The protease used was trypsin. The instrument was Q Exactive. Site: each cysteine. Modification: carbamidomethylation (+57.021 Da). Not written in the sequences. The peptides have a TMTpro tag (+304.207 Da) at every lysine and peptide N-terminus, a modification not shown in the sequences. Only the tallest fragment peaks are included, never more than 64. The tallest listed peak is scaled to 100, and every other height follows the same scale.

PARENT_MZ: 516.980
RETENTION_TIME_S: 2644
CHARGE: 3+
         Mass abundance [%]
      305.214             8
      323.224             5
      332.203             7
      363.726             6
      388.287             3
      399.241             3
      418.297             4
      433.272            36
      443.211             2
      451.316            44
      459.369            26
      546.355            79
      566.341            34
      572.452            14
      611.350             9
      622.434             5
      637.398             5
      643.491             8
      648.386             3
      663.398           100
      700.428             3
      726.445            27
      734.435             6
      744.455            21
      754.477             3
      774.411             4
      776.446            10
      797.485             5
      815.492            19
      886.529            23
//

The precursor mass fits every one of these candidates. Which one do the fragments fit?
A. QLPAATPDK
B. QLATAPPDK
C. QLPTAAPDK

Option C. Matched b and y ions per candidate: 7 for A, 7 for B and 10 for C.

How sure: 99%
Ions assigned: y1 (451.316); y2 (566.341); y3 (663.398); y3^2 (332.203); y4 (734.435); b1 (433.272); b2 (546.355); b4 (744.455); b5 (815.492); b6 (886.529); b4-18 (726.445); b5-18 (797.485); whole tag (305.214)